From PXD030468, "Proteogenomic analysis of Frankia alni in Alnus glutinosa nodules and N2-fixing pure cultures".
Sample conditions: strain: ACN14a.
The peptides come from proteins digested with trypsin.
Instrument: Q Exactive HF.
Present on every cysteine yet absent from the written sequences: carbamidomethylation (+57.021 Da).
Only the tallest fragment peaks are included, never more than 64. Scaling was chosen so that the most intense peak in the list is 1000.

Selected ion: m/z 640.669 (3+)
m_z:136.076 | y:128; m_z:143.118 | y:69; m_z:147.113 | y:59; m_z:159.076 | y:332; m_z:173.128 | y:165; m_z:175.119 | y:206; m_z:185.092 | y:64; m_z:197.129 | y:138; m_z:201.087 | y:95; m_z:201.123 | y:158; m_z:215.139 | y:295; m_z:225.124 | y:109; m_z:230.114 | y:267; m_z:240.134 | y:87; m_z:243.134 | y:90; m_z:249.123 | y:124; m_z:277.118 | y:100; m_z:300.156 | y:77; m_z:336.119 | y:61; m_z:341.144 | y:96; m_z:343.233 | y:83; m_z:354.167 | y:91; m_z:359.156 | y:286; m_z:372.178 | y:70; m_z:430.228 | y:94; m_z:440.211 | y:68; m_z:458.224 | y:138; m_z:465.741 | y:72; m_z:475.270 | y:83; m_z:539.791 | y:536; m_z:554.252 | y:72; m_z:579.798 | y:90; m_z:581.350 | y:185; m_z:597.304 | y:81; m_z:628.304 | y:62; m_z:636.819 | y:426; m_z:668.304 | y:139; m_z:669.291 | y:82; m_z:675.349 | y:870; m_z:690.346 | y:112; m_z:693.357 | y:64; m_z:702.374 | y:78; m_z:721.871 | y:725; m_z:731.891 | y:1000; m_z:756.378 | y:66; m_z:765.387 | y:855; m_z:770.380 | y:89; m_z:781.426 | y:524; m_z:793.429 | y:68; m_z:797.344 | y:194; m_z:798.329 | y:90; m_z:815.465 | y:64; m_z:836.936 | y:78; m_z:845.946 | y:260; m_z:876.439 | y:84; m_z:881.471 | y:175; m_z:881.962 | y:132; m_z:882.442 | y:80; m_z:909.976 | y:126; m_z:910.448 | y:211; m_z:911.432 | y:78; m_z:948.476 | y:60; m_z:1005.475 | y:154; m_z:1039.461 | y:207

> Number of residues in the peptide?
Its length is 18 residues.

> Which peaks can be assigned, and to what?
175.12 → y1+
581.35 → y5+
793.43 → y7+
475.27 → y8++
539.79 → y9++
597.30 → y10++
675.35 → y12++
731.89 → y13++
781.43 → y14++
845.95 → y15++
881.47 → y16++
909.98 → y17++
159.08 → b2+
230.11 → b3+
359.16 → b4+
458.22 → b5+
836.94 → y15-H2O++
341.14 → b4-H2O+
440.21 → b5-H2O+
430.23 → a5+
201.09 → int. AE
300.16 → int. AEV

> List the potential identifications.
TGAEVIGVDERPDGVHLR, 0.99
Likely co-fragmented peptide: EIELENSYER/2 at m/z 641.30, with b2+ 243.13, b3+ 372.18, y5+ 668.30, y6+ 797.34, y8+ 1039.46